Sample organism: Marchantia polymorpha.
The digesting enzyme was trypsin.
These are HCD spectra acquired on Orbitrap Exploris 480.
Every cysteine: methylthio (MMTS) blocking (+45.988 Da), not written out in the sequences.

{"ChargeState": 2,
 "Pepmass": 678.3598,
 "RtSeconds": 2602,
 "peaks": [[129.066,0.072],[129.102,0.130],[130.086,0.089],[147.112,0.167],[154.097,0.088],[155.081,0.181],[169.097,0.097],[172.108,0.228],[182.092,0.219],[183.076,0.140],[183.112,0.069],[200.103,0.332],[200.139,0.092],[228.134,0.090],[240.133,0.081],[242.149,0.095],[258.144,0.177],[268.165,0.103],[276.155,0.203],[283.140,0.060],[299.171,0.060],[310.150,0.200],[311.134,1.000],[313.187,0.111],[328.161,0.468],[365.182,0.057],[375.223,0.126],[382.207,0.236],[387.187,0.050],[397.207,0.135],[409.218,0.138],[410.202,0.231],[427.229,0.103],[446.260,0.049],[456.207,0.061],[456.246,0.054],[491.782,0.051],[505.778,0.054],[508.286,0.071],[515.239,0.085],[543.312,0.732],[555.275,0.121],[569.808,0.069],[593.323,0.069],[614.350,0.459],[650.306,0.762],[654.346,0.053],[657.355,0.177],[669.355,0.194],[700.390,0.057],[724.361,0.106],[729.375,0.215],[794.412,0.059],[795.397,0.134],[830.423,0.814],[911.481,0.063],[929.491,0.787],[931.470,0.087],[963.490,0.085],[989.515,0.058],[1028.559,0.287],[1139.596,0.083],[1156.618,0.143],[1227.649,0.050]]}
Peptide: QAQVVTDAPAVEK (confident, 99%)
PTMs: none | Observed mass: 1354.705 Da | Residues whose order the peaks leave open: none
Labelled peaks: {"129.102": "y1-H2O", "130.086": "y1-NH3", "147.112": "y1", "169.097": "int AP", "172.108": "a2", "182.092": "b2-H2O", "183.076": "b2-NH3", "200.103": "b2", "200.139": "int QV-CO", "228.134": "int QV", "240.133": "int APA", "258.144": "y2-H2O", "268.165": "int PAV", "276.155": "y2", "299.171": "int AQV", "310.150": "b3-H2O", "311.134": "b3-NH3", "328.161": "b3", "375.223": "y3", "387.187": "int VTDA", "397.207": "int PAVE", "409.218": "b4-H2O", "410.202": "b4-NH3", "427.229": "b4", "446.260": "y4", "456.246": "y9-H2O(2+)", "505.778": "y10-H2O(2+)", "508.286": "b5-H2O", "543.312": "y5", "569.808": "y11-H2O(2+)", "614.350": "y6", "669.355": "precursor-H2O(2+)", "724.361": "b7-H2O", "729.375": "y7", "795.397": "b8-H2O", "830.423": "y8", "911.481": "y9-H2O", "929.491": "y9", "963.490": "b10-H2O", "1028.559": "y10", "1139.596": "y11-NH3", "1156.618": "y11", "1227.649": "y12"}